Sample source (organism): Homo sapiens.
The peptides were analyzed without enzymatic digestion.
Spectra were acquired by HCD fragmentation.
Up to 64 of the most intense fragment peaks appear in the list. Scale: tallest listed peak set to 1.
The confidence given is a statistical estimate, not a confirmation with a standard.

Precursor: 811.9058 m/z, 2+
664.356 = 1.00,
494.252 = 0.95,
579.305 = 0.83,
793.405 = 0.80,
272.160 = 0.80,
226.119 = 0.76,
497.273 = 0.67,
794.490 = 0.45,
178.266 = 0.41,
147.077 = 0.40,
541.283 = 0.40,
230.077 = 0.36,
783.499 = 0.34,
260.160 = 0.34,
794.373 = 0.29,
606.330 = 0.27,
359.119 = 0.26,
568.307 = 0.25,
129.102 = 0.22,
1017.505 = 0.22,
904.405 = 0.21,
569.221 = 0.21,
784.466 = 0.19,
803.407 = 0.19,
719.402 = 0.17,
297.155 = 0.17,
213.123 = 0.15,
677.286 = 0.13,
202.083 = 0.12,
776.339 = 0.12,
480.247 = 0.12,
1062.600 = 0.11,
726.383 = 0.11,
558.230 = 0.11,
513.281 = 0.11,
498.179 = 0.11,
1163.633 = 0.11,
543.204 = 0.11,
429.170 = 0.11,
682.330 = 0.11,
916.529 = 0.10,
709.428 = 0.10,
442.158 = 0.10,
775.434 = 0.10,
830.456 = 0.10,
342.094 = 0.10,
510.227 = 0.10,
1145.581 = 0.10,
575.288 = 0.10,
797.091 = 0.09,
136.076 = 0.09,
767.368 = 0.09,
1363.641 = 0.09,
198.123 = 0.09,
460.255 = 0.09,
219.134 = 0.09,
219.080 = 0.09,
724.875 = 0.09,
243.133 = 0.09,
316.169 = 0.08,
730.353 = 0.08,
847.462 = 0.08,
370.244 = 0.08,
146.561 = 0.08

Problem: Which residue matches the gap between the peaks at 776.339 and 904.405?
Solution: With a residue mass of 128.059, glutamine (Q) matches the gap of 128.066.

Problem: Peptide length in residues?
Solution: 14 residues long.

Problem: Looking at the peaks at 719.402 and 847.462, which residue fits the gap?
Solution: gap=128.060; residue=glutamine (Q); residue mass=128.059

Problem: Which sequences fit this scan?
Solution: NDETTSKQIKSMLQ (confidence 0.99)

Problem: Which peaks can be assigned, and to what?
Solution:
mz,ion
147.077,y1 +Q
260.160,y2 +L
606.330,y5 +KSM
719.402,y6 +I
847.462,y7 +Q
1062.600,y9 +SK
1163.633,y10 +T
230.077,b2 +ND
359.119,b3 +E
776.339,b7
904.405,b8 +Q
1145.581,b10 +IK
1363.641,b12 +SM
682.330,b12 2+
243.133,y2-NH3
830.456,y7-NH3
342.094,b3-NH3
442.158,b4-H2O
543.204,b5-H2O
730.353,b13-NH3 2+
202.083,a2
803.407,prec-NH3 2+
370.244,KQI internal
460.255,IKSM internal

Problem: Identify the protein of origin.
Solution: CYFIP-related Rac1 interactor B (CYRIB, Q9NUQ9), residues 311 to 324.

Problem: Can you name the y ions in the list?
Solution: y1, y2, y5, y6, y7, y9 and y10.

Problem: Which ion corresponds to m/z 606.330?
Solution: The ion y5 gives the peak at m/z 606.330; it corresponds to the last 5 residues (KSMLQ), charge 1+.

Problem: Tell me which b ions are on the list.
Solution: b2, b3, b7, b8, b10 and b12.